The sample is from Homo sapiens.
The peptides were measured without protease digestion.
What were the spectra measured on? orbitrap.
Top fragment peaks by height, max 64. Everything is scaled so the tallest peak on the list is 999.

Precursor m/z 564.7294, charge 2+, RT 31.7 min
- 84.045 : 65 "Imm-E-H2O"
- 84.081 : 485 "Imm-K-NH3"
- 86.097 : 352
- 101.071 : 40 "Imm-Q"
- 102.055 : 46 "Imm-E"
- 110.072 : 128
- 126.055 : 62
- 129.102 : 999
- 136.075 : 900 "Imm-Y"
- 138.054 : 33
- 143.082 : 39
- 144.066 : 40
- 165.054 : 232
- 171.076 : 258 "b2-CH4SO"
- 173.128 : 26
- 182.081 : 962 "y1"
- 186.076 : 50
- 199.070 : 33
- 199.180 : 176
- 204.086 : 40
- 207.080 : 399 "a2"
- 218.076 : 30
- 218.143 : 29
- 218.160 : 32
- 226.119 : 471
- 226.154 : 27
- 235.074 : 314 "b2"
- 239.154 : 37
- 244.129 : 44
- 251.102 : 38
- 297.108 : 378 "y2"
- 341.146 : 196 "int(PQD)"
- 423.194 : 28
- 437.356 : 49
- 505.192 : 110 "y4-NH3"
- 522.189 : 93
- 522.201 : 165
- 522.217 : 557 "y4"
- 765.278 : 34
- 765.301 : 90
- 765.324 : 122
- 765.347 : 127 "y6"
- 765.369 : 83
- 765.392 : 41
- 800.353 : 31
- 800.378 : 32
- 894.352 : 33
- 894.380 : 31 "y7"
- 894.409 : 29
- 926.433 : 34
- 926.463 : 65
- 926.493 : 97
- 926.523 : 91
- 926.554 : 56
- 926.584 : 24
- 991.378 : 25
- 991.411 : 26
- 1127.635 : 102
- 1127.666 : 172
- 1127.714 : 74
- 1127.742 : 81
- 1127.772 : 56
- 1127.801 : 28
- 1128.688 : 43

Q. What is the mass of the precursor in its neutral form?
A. (m/z − 1.00728) × 2 = 1127.444 Da.

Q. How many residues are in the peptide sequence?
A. 9 residues in total.

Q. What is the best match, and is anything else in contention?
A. M[Oxidation]SEDKPQDY (confident, 99%)